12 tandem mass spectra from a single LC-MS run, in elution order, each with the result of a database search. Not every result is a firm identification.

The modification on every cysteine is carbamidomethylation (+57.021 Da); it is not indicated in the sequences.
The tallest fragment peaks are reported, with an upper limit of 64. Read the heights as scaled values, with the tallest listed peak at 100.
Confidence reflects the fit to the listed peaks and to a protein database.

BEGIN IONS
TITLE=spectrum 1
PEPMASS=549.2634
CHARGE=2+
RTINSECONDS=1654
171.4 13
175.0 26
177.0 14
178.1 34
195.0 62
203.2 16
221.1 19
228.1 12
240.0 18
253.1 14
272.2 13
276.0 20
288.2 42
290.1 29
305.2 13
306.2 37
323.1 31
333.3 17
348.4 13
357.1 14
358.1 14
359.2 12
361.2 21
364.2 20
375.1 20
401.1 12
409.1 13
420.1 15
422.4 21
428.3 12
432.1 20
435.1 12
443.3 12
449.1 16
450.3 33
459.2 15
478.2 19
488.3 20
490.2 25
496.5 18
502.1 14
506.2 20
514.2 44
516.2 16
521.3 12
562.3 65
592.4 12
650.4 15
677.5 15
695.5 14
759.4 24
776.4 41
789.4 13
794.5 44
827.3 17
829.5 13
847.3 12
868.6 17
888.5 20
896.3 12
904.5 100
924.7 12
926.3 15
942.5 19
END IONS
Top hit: unassigned

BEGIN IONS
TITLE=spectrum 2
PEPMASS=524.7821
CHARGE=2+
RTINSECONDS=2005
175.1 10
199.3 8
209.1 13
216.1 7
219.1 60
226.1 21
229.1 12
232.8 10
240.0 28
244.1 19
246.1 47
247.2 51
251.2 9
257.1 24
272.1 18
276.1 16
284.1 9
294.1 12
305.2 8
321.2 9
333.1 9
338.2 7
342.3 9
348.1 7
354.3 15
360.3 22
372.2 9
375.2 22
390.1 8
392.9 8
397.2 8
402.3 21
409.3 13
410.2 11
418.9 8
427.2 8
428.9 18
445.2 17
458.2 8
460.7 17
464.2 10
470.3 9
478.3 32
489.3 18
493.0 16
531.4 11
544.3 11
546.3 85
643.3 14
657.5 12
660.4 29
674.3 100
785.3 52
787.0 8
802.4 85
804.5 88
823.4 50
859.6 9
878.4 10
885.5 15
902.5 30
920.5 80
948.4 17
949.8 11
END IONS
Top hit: VFQQGENVK (90%)
Precursor error: +14.0 ppm | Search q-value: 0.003
Identified fragments: 219.1: a2; 246.1: y2; 247.2: b2; 342.3: y3-H2O; 360.3: y3; 375.2: b3; 392.9: y7-H2O^2; 489.3: y4; 546.3: y5; 674.3: y6; 785.3: b7-H2O; 802.4: y7; 885.5: b8-NH3; 902.5: b8

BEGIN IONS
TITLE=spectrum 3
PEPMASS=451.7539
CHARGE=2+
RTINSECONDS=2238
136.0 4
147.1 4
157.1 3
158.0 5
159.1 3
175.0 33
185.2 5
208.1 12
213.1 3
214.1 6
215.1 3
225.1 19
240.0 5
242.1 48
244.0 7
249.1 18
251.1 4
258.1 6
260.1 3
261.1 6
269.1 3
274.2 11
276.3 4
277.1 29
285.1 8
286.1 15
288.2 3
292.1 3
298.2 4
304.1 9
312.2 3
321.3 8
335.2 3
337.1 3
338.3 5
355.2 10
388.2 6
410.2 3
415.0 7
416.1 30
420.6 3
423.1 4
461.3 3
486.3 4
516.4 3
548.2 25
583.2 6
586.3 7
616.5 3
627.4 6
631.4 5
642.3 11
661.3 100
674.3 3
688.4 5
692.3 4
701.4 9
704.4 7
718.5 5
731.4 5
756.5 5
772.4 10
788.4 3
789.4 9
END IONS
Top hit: LQLSNAEK (85%) or other (15%)
Precursor error: +7.0 ppm | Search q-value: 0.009
Identified fragments: 147.1: y1; 214.1: a2; 225.1: b2-NH3; 242.1: b2; 258.1: y2-H2O; 276.3: y2; 337.1: b3-H2O; 338.3: b3-NH3; 355.2: b3; 548.2: y5; 627.4: b6; 661.3: y6; 756.5: b7; 772.4: y7-NH3; 789.4: y7

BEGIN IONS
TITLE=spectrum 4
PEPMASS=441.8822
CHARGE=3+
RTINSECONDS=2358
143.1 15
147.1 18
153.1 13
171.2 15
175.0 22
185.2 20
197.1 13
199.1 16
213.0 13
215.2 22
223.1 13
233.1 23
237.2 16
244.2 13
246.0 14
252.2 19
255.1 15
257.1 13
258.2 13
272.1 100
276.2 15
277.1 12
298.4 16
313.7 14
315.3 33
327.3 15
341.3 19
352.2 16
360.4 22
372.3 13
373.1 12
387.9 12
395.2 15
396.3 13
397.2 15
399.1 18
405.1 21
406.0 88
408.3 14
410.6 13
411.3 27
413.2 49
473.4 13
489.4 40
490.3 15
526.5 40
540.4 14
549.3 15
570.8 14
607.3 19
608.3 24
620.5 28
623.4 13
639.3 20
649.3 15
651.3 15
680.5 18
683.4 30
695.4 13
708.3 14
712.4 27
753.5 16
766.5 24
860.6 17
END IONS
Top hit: no peptide assigned

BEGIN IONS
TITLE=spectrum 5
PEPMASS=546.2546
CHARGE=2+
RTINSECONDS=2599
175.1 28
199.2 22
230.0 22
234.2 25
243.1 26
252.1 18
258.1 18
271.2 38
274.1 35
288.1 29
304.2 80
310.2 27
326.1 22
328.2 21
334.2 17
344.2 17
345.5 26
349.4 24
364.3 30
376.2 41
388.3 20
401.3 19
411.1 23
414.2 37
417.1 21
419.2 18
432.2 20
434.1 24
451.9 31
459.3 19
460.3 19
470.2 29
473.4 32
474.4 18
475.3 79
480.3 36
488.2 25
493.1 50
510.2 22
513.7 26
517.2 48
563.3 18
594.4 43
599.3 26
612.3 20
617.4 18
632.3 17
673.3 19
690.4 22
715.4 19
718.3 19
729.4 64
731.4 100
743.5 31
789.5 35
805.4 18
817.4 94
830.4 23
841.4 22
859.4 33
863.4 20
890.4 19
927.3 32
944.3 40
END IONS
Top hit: no peptide assigned

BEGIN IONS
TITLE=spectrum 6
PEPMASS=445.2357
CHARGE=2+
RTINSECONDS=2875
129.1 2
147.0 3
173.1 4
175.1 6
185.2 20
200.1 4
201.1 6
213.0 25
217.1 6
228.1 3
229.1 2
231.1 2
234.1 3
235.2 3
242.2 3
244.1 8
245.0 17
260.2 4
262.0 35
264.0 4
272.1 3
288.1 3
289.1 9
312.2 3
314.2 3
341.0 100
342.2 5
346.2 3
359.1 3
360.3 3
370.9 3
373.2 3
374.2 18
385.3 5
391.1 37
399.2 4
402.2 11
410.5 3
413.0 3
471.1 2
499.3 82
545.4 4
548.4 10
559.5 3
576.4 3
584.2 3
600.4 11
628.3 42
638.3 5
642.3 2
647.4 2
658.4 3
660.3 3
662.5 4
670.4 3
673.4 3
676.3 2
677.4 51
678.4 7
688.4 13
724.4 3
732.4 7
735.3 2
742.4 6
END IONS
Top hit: FNEPINR (95%)
Precursor error: +12.9 ppm | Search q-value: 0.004
Identified fragments: 175.1: y1; 234.1: a2; 244.1: b2-H2O; 245.0: b2-NH3; 262.0: b2; 272.1: y2-NH3; 289.1: y2; 373.2: b3-H2O; 374.2: b3-NH3; 391.1: b3; 402.2: y3; 471.1: b4-NH3; 499.3: y4; 628.3: y5; 724.4: y6-H2O; 742.4: y6

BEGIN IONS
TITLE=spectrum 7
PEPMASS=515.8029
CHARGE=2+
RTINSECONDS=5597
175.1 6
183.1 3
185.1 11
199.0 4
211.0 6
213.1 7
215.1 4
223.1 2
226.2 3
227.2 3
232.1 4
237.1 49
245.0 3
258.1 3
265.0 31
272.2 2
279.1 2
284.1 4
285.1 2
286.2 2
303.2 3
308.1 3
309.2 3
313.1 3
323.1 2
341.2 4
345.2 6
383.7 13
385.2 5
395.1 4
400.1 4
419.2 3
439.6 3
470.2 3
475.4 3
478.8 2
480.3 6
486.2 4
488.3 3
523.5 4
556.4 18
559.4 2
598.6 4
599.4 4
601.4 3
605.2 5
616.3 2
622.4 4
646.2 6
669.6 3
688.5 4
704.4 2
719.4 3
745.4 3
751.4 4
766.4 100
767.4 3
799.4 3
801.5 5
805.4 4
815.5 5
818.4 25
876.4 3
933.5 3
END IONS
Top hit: LVGDTSILGR (85%) or other (15%)
Precursor error: +9.1 ppm | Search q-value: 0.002
Identified fragments: 175.1: y1; 185.1: a2; 213.1: b2; 215.1: y2-NH3; 232.1: y2; 345.2: y3; 385.2: b4; 486.2: b5; 799.4: b8; 818.4: y8

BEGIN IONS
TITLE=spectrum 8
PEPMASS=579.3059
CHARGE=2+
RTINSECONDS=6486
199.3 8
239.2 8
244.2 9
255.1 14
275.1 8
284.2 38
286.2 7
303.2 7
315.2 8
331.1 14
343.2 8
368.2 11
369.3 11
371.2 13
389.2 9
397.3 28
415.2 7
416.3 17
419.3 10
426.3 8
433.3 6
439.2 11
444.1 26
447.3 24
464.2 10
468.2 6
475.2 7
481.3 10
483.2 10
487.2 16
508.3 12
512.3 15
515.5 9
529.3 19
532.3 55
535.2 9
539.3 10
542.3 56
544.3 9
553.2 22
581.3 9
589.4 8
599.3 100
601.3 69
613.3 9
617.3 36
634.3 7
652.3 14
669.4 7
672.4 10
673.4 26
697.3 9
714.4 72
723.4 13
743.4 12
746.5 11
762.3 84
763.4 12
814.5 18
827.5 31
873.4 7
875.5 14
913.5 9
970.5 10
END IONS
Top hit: AAGMILPDVDR (90%)
Precursor error: +5.4 ppm | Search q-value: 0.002
Identified fragments: 303.2: a4; 331.1: b4; 371.2: y3-H2O; 389.2: y3; 426.3: b5-H2O; 444.1: b5; 487.2: y4-NH3; 508.3: y9^2; 529.3: a6; 539.3: b6-H2O; 601.3: y5; 697.3: y6-NH3; 714.4: y6; 827.5: y7

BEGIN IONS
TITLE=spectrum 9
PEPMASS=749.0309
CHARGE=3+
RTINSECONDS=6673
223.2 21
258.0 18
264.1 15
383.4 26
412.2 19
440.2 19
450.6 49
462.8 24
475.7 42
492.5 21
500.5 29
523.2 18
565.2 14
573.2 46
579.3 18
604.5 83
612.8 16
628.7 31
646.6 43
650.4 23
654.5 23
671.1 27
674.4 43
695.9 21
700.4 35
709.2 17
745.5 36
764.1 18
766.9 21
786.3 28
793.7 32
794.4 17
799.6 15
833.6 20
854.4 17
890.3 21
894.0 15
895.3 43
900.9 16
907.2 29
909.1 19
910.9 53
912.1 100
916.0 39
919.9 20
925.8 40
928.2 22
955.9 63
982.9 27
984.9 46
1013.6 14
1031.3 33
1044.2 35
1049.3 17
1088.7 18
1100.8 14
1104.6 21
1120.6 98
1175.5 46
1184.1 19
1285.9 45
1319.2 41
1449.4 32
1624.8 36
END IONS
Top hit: unknown

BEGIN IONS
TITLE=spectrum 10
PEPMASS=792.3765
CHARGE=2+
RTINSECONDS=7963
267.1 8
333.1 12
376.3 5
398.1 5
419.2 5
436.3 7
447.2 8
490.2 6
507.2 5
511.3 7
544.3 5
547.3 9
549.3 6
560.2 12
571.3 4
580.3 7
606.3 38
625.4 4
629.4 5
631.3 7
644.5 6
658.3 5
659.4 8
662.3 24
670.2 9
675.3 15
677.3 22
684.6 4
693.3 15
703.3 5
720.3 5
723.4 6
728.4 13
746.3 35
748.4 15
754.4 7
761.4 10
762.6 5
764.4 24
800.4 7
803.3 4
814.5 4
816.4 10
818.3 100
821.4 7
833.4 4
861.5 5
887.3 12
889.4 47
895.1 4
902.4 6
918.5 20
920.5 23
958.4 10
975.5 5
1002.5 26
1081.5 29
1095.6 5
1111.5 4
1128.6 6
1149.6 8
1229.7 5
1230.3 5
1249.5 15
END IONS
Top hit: no peptide assigned

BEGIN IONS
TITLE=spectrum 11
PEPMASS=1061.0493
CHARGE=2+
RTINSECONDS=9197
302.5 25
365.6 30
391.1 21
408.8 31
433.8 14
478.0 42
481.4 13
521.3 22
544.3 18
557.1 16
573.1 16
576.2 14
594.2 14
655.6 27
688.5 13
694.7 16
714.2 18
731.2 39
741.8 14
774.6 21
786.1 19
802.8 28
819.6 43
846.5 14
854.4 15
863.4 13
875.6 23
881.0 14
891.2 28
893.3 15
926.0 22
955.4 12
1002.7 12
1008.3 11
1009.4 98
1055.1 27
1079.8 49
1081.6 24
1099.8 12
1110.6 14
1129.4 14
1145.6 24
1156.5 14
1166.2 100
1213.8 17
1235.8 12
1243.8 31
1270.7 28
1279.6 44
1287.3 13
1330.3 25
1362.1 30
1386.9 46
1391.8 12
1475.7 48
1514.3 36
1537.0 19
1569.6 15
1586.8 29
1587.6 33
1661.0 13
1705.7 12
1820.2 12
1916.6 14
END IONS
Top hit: none found

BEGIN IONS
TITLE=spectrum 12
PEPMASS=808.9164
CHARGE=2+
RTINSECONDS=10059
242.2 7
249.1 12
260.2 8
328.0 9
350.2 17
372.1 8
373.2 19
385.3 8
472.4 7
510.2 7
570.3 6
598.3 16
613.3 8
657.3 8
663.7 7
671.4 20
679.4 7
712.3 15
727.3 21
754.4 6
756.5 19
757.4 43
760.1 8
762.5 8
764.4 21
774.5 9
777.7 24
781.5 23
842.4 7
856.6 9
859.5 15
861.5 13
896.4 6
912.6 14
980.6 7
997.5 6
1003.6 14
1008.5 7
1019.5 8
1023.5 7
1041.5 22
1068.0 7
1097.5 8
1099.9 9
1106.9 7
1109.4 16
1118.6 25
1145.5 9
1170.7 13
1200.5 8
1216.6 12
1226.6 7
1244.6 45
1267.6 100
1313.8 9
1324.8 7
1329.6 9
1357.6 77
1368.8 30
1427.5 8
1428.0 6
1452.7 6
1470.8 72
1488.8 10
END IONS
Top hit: no reliable match

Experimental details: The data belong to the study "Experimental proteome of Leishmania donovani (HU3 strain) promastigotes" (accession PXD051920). Sample organism: Leishmania donovani. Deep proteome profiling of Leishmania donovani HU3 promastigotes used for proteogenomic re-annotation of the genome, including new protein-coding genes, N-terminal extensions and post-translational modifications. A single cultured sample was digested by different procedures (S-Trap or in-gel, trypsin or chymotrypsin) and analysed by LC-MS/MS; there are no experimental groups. Sample details: strain: HU3; material: promastigote cells; time: mid-logarithmic growth phase; medium: RPMI with 10% fetal bovine serum and hemin. The digest was prepared with trypsin. Instrument = LTQ Orbitrap Velos. Low-resolution MS/MS; allow 0.5 m/z on fragment masses.